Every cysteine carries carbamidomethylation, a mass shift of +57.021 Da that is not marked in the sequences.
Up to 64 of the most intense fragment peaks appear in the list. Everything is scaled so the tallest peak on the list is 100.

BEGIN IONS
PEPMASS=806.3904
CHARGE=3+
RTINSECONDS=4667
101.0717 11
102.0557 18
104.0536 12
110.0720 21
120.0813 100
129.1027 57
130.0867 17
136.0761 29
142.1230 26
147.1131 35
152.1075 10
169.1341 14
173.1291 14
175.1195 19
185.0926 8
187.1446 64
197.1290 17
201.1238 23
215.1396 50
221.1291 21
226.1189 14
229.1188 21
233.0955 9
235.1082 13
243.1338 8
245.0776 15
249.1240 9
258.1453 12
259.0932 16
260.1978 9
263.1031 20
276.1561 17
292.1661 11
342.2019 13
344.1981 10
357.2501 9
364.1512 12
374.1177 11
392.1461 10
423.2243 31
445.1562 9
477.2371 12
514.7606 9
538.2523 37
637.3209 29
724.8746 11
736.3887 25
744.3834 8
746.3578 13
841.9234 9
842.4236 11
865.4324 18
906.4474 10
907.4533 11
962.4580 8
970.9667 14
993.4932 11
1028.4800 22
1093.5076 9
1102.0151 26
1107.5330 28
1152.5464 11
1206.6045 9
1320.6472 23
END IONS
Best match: LTFDEEAYKNVNQEVVDFEK
Confidence in the match: 99%
Competing matches: none close
Mods: none | From protein: Protein HTATIP2 (HTATIP2, Q9BUP3) | Position in protein: 55-74 | Order not shown by the fragments: A7-Y8
Annotation:
101.07 Q immonium
102.06 E immonium
120.08 F immonium
129.10 y1-H2O
130.09 y1-NH3
136.08 Y immonium
147.11 y1
187.14 a2
197.13 b2-H2O
201.12 int(EV-CO)
215.14 b2
221.13 int(TF-CO)
229.12 int(EV)
235.11 int(AY)
245.08 int(DE)
249.12 int(TF)
258.15 y2-H2O
259.09 int(EE)
263.10 int(FD)
276.16 y2
292.17 int(YK)
344.20 b3-H2O
364.15 int(TFD)
374.12 int(DEE)
392.15 int(FDE)
423.22 y3
445.16 int(DEEA)
477.24 b4
538.25 y4
637.32 y5
724.87 y12^2
736.39 y6
841.92 y14^2
842.42 y14^2+i
865.43 y7
906.45 y15^2
962.46 y16-NH3^2
970.97 y16^2
993.49 y8
1028.48 y17^2
1093.51 y18-NH3^2
1102.02 y18^2
1107.53 y9
1152.55 y19^2
1206.60 y10
1320.65 y11

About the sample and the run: Organism: Homo sapiens. Recorded for this sample: material: kidney tissue; method: LC-MS/MS, Q Exactive HF. Proteins were subjected to digestion with trypsin. Note that fragmentation was by HCD.